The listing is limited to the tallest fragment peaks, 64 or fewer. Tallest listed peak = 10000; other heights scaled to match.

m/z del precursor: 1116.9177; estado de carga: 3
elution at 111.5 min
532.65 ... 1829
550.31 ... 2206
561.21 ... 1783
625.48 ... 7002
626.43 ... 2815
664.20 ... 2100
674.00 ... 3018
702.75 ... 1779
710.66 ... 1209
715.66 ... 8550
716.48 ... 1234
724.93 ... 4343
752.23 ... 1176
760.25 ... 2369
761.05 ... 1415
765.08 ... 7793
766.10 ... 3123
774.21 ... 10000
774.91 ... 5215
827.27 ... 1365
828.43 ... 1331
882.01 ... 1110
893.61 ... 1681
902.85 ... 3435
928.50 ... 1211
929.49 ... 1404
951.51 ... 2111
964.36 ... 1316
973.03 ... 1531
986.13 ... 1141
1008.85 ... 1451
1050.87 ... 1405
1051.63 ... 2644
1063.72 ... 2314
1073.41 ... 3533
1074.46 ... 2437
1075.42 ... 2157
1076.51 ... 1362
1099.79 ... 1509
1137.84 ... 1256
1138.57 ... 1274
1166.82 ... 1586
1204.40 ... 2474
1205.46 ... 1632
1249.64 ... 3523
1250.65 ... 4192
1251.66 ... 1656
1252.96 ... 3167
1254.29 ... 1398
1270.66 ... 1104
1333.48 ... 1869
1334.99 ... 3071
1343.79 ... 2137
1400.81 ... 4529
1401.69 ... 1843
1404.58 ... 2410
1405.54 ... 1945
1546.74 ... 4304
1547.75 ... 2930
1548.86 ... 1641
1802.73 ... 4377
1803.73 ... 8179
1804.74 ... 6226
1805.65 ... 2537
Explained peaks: 550.31 is y4; 625.48 is b7(2+); 664.20 is y5; 674.00 is b8(2+); 702.75 is y11(2+); 774.21 is b10(2+); 827.27 is y6; 928.50 is y7; 951.51 is y16(2+); 973.03 is b14(2+); 1008.85 is b15(2+); 1050.87 is y18(2+); 1063.72 is b5; 1073.41 is b16(2+); 1137.84 is b17(2+); 1204.40 is y9; 1205.46 is y9 M+1; 1249.64 is b7; 1333.48 is y10; 1404.58 is y11; 1405.54 is y11 M+1; 1546.74 is b10; 1547.75 is b10 M+1; 1802.73 is y15
Rank 1: (+229.16)-EK(+229.16)YAIGEPTVPSTLAEEFTYNPFMR (0.99)
PTMs: a TMT 6/10/11-plex tag on the N-terminus and a TMT 6/10/11-plex tag on K2
Theoretical neutral mass: 3347.7154 Da
Bonds covered: 13 of 24
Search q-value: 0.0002
Residues the ladder does not order: E1-I5, G6-E7, P11-L14, P22-R25

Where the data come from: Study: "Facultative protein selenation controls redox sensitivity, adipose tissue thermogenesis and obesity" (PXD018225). The analysed material came from Mus musculus. For digestion, trypsin was used. The mass spectrometer used was LTQ Orbitrap Velos, with CID as the fragmentation method. Low-resolution MS/MS; allow 0.5 m/z on fragment masses.